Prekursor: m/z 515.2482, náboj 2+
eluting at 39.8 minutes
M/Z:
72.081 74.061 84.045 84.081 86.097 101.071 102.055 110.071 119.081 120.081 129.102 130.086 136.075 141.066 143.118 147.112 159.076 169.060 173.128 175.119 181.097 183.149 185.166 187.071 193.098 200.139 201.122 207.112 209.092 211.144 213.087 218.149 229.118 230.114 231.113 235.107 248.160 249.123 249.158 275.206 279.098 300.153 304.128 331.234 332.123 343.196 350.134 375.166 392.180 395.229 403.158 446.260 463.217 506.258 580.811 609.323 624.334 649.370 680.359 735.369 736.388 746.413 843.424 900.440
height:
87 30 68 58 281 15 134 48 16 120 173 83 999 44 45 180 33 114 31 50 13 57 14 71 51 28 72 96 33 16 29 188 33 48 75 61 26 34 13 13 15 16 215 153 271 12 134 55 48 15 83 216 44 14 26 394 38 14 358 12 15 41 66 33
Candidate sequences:
1. EGYAYDLAK [very strong, 99%]
PTMs: none; Elemental formula: C47H68N10O16; Calculated mass: 1028.4815 Da; Precursor error: +0.4 ppm; Bond coverage: 8 of 8; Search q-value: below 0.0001; Measured neutral mass: 1028.482 Da; Stretches of unproven order: none
Peak annotations:
imm(E-H2O)	84.045
imm(K-NH3)	84.081
imm(L/I)	86.097
a1	102.055
y1-H2O	129.102
y1-NH3	130.086
imm(Y)	136.075
y1	147.112
a2	159.076
b2-H2O	169.060
b2	187.071
y2-H2O	200.139
y2-NH3	201.122
YA-CO internal	207.112
y2	218.149
DL internal	229.118
YA internal	235.107
YD internal	279.098
DLA internal	300.153
y3	331.234
b3-H2O	332.123
b3	350.134
YDL internal	392.180
b4-H2O	403.158
y4	446.260
AYDL internal	463.217
y5	609.323
y6	680.359
y7	843.424
y8	900.440

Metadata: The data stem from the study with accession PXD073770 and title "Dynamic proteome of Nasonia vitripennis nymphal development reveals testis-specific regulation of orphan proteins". The sample is from Nasonia vitripennis. Proteins were subjected to digestion with trypsin. Spectrometer: Q Exactive HF.